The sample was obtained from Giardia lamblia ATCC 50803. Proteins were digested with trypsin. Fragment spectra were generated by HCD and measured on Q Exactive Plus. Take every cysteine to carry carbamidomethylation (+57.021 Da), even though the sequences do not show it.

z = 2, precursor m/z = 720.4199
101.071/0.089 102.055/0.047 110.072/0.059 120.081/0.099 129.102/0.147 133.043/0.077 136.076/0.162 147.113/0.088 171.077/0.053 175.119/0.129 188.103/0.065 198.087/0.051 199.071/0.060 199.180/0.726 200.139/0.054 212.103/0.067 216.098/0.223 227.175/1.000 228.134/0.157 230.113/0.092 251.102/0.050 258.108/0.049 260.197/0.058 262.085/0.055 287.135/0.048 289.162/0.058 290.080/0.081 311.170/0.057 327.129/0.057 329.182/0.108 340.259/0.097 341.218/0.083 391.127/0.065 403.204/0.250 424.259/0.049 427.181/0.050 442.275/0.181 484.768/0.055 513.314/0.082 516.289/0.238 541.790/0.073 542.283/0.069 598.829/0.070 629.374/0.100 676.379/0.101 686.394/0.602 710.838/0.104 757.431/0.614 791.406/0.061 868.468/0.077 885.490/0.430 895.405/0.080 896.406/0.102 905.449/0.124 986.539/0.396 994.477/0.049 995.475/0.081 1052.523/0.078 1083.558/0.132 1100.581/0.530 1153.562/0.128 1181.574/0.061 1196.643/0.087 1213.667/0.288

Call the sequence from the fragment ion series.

Precursor record: m/z 720.4199 | charge 2+ | neutral mass 1438.825 Da.

y series, C-terminal residue first, counted from water plus a proton (19.018):
y1 175.119: +156.101 = R
y2 289.162: +114.043 = N
y3 403.204: +114.042 = N
y4 516.289: +113.085 = L/I
y5 629.374: +113.085 = L/I
y6 686.394: +57.020 = G
y7 757.431: +71.037 = A
y8 885.490: +128.059 = Q
y9 986.539: +101.049 = T
y10 1100.581: +114.042 = N
y11 1213.667: +113.086 = L/I
Delta mass, final y ion to intact peptide (MH+): 226.17 = tentatively L/I + L/I

Here is the b series, read from the N-terminus and starting from a proton (1.007):
b2 227.175: +226.168 = tentatively L/I + L/I
b3 340.259: +113.084 = L/I

So far the sequence reads [226.168 Da]LNTQAGLLNNR, with masses in place of the unread parts. Leu and Ile weigh the same, so both are written L.

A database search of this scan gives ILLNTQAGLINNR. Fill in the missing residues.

226.168: IL, 226.168 by calculation
Calculated mass 1438.826 Da; observed 1438.825 Da.

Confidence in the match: 99%
Matched peaks: 101.071 imm. Q; 175.119 y1; 188.103 NT-28 internal; 198.087 NT-18 internal; 199.180 a2; 200.139 LN-28 internal; 212.103 TQ-18 internal; 216.098 NT internal; 227.175 b2; 228.134 LN internal; 230.113 TQ internal; 289.162 y2; 311.170 LNT-18 internal; 329.182 LNT internal; 340.259 b3; 341.218 LLN internal; 403.204 y3; 484.768 y9-18^2+; 516.289 y4; 541.790 y10-18^2+; 542.283 y10-17^2+; 629.374 y5; 686.394 y6; 757.431 y7; 868.468 y8-17; 885.490 y8; 986.539 y9; 1083.558 y10-17; 1100.581 y10; 1196.643 y11-17; 1213.667 y11